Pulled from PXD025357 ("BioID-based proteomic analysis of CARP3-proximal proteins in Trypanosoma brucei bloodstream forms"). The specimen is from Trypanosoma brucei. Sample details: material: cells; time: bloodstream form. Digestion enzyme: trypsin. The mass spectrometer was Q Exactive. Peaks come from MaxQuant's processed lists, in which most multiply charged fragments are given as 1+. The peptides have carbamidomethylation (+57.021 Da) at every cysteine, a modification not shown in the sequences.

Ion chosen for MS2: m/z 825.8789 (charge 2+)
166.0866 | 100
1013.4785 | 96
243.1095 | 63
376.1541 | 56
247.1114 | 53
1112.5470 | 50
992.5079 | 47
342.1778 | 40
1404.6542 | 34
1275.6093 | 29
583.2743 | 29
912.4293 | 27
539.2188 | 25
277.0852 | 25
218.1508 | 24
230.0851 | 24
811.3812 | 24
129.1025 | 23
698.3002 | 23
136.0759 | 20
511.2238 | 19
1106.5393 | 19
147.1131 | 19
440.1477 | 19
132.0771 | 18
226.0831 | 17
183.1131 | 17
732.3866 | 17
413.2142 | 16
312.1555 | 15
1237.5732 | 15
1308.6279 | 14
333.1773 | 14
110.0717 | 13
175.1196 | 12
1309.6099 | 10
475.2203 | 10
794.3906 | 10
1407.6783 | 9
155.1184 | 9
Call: VM(+15.99)EYVTTLDSYDAK (0.99)
Modifications: oxidation on M2; Formula: C72H111N15O27S; Calculated monoisotopic mass: 1649.7495 Da; Matched intensity: 59%; Cleavages seen: 11 of 13; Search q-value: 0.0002; Protein: Clathrin heavy chain (Tb10.70.0830, Q38B01); Location: 1054-1067
Annotation:
166.0866 | 100 unknown
1013.4785 | 96 y9
243.1095 | 63 unknown
376.1541 | 56 b3
247.1114 | 53 b2
1112.5470 | 50 y10
992.5079 | 47 unknown
342.1778 | 40 unknown
1404.6542 | 34 y12
1275.6093 | 29 y11
583.2743 | 29 y5
912.4293 | 27 y8
539.2188 | 25 b4
277.0852 | 25 internal M(+15.99)E
218.1508 | 24 y2
230.0851 | 24 unknown
811.3812 | 24 y7
129.1025 | 23 y1-H2O
698.3002 | 23 y6
136.0759 | 20 imm. Y
511.2238 | 19 a4
1106.5393 | 19 unknown
147.1131 | 19 y1
440.1477 | 19 internal M(+15.99)EY
132.0771 | 18 unknown
226.0831 | 17 unknown
183.1131 | 17 b2-CH4SO
732.3866 | 17 unknown
413.2142 | 16 unknown
312.1555 | 15 b3-CH4SO
1237.5732 | 15 unknown
1308.6279 | 14 unknown
333.1773 | 14 y3
110.0717 | 13 unknown
175.1196 | 12 unknown
1309.6099 | 10 unknown
475.2203 | 10 b4-CH4SO
794.3906 | 10 unknown
1407.6783 | 9 unknown
155.1184 | 9 unknown